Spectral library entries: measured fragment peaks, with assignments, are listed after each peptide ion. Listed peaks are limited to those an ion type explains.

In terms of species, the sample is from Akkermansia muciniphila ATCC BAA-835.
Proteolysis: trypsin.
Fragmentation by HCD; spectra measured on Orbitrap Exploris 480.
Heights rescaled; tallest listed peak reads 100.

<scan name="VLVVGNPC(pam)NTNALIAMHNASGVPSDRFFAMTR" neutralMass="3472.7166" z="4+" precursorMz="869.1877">
<x>171.149 185.165 199.144 213.160 244.111 271.140 272.106 312.228 330.140 369.250 370.208 383.302 386.150 411.297 464.745 468.320 487.198 565.334 582.361 598.289 614.299 672.276 735.863 771.381 828.403 836.418 874.431 896.932 932.445 953.453 962.453 964.797 997.977 1002.815 1021.820 1111.058 1146.575 1203.587 1254.121 1302.636 1311.144 1398.165 1446.690</x>
<intensity>7 23 6 54 7 6 9 40 5 7 6 4 5 5 8 4 4 7 6 3 7 4 4 6 9 6 8 17 11 3 13 100 31 7 9 18 14 21 11 4 18 7 6</intensity>
<assignment>"internal VV-CO" "a(2)" "internal VV" "b(2)" "internal PC(pam)-CO" "internal VGN" "internal PC(pam)" "b(3)" "internal NTN" "internal LVVG" "internal VVGN" "a(4)" "internal NPC(pam)" "b(4)" "y(7)^2+" "b(5)" "internal PC(pam)NT" "b(6)-NH3" "b(6)" "y(16)^3+" "y(10)^2+" "internal PC(pam)NTNA" "y(13)^2+" "y(14)^2+" "y(15)^2+" "y(23)^3+" "y(24)^3+" "y(16)^2+" "y(25)^3+" "y(17)-H2O^2+" "y(17)^2+" "y(26)^3+" "y(18)^2+" "y(27)^3+" "y(28)^3+" "y(20)^2+" "y(21)^2+" "y(22)^2+" "y(23)^2+" "y(24)-NH3^2+" "y(24)^2+" "y(25)^2+" "y(26)^2+"</assignment>
</scan>
Reliability: 0.90